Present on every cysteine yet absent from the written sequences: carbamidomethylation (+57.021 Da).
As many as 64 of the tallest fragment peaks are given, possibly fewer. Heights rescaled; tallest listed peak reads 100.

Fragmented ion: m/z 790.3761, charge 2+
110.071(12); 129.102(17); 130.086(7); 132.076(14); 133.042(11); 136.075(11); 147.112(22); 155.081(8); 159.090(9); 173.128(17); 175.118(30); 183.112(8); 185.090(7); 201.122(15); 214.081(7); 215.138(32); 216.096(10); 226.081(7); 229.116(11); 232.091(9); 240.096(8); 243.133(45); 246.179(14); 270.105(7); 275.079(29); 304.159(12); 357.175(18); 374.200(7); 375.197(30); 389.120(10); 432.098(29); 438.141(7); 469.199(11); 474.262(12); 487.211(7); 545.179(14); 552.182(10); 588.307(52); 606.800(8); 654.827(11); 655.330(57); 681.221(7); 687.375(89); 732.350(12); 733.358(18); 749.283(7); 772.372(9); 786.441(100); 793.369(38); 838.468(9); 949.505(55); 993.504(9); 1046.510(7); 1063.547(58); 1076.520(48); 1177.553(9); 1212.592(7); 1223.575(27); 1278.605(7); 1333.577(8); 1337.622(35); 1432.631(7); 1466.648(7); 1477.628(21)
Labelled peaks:
m/z 175.118: y1+ +R
m/z 304.159: y2+ +E
m/z 375.197: y3+ +A
m/z 474.262: y4+ +V
m/z 588.307: y5+ +N
m/z 687.375: y6+ +V
m/z 786.441: y7+ +V
m/z 949.505: y8+ +Y
m/z 1063.547: y9+ +N
m/z 1223.575: y10+ +C
m/z 1337.622: y11+ +N
m/z 243.133: b2+ +IE
m/z 357.175: b3+ +N
m/z 215.138: a2+
m/z 275.079: NC internal
m/z 389.120: NCN internal
m/z 438.141: CNY internal
m/z 552.182: NCNY internal
m/z 133.042: imm C(cam)
m/z 136.075: imm Y
Candidates:
- IENCNYVVNVAER	99%
Modifications: only the fixed ones | Molecular formula: C66H106N20O23S | Calculated monoisotopic mass: 1578.7460 Da | Cleavages seen: 11 of 12 | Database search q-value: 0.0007 | From protein: Fimbrin-like (LOC116302936, A0A6P8IPB3) | Residues: 434-446

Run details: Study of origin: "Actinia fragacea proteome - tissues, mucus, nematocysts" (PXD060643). Sample source (organism): Actinia fragacea. Sample conditions: extract: SDT buffer protein extract, trypsin digest. The sample was digested using trypsin. The instrument was Q Exactive HF, and the fragmentation method was HCD.